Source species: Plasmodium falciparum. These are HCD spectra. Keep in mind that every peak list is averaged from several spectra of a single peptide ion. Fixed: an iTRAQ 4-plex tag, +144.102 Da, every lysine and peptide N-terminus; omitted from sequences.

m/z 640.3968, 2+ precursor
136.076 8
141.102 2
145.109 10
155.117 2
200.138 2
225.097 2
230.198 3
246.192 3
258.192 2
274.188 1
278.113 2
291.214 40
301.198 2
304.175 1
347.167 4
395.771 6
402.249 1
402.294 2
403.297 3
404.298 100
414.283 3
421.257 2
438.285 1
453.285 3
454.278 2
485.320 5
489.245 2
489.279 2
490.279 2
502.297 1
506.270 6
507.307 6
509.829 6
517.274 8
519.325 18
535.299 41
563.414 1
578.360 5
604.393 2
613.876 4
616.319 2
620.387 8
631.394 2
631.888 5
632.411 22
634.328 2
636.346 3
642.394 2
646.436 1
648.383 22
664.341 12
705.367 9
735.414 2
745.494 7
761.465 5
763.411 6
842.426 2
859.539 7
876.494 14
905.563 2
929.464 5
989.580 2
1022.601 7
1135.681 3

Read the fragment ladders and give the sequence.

The precursor m/z of 640.3968 at charge 2+ translates to a neutral mass of 1278.779 Da.

Series: y; read from: C-terminus; start: water plus a proton (19.018):
y1 291.214: +272.196 = K(+144.10)
y2 404.298: +113.084 = L/I
y3 519.325: +115.027 = D
y4 632.411: +113.086 = L/I
y5 745.494: +113.083 = L/I
y6 859.539: +114.045 = N
y7 1022.601: +163.062 = Y
Intact peptide (MH+) less the final y ion: 257.19 = L/I with the terminal +144.10

Beginning at a proton (1.007), read the b ions from the N-terminus:
b1 258.192: +257.185 = L/I with the terminal +144.10
b2 421.257: +163.065 = Y
b3 535.299: +114.042 = N
b4 648.383: +113.084 = L/I
b5 761.465: +113.082 = L/I
b6 876.494: +115.029 = D
b7 989.580: +113.086 = L/I
Final b -> MH+ less water: 272.20 = K(+144.10)

Matched peptide: LYNILDIK. Calculated mass: 1278.779 Da. Note that the steps do not separate L from I.

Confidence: secure
Assigned peaks: 404.298 (y2) | 535.299 (b3) | 291.214 (y1) | 632.411 (y4) | 648.383 (b4) | 519.325 (y3) | 876.494 (b6) | 145.109 (cleaved tag) | 136.076 (Imm-Y) | 620.387 (a4) | 859.539 (y6) | 745.494 (y5) | 1022.601 (y7) | 507.307 (a3) | 631.888 (precursor-NH3(2+)) | 761.465 (b5) | 230.198 (a1) | 258.192 (b1) | 278.113 (internal YN) | 631.394 (precursor-H2O(2+)) | 989.580 (b7) | 421.257 (b2) | 274.188 (y1-NH3) | 502.297 (y3-NH3)